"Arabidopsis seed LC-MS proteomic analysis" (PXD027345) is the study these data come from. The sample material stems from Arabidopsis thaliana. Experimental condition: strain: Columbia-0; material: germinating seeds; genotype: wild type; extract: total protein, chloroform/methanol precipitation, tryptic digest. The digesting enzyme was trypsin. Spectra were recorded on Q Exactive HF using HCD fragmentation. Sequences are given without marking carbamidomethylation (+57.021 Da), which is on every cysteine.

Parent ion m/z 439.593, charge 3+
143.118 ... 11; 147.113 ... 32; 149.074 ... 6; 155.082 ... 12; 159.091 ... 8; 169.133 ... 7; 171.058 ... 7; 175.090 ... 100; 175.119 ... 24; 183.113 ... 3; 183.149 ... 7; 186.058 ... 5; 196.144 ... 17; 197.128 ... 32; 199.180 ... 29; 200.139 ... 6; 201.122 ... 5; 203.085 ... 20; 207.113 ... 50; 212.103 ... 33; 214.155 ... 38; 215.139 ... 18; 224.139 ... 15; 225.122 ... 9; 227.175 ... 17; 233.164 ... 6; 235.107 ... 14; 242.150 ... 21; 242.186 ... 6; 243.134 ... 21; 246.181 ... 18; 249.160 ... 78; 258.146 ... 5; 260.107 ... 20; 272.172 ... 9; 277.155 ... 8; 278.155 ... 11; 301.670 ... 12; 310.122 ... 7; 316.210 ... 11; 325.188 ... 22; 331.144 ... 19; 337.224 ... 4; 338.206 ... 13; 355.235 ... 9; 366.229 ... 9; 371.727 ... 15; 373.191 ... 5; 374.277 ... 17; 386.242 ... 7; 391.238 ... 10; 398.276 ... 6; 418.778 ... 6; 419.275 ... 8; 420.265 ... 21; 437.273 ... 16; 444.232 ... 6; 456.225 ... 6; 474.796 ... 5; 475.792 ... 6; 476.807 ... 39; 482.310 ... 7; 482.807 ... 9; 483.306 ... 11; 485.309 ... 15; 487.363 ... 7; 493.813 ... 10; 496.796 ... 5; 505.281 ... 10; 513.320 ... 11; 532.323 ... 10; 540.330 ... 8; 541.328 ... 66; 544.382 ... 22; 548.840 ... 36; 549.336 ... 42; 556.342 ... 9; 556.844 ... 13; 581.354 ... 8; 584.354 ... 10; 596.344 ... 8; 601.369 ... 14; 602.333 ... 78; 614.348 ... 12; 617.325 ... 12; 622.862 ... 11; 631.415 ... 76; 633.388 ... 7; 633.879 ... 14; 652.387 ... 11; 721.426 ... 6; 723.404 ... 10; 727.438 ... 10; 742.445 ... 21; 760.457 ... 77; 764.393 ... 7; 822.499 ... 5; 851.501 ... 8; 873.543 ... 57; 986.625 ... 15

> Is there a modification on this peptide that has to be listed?
Modifications to report: none.

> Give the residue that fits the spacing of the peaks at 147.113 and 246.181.
The residue mass of valine (V) is 99.068, which matches the gap of 99.068.

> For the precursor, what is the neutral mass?
The m/z less the proton mass (1.00728), all multiplied by 3, is 1315.757 Da.

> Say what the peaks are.
147.11 is y1 | 175.09 is a2 | 203.09 is b2 | 246.18 is y2 | 258.15 is int SGL | 316.21 is y6(2+) | 331.14 is b3 | 355.24 is int QLL | 371.73 is y7-H2O(2+) | 373.19 is int MQL | 374.28 is y3 | 386.24 is int SGLK | 398.28 is int GLKV | 437.27 is y8(2+) | 444.23 is b4 | 487.36 is y4 | 493.81 is y9(2+) | 544.38 is y5 | 548.84 is y10-H2O(2+) | 549.34 is y10-NH3(2+) | 631.42 is y6 | 742.45 is y7-H2O | 760.46 is y7 | 873.54 is y8 | 986.63 is y9

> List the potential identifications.
AMQLLESGLKVK [secure]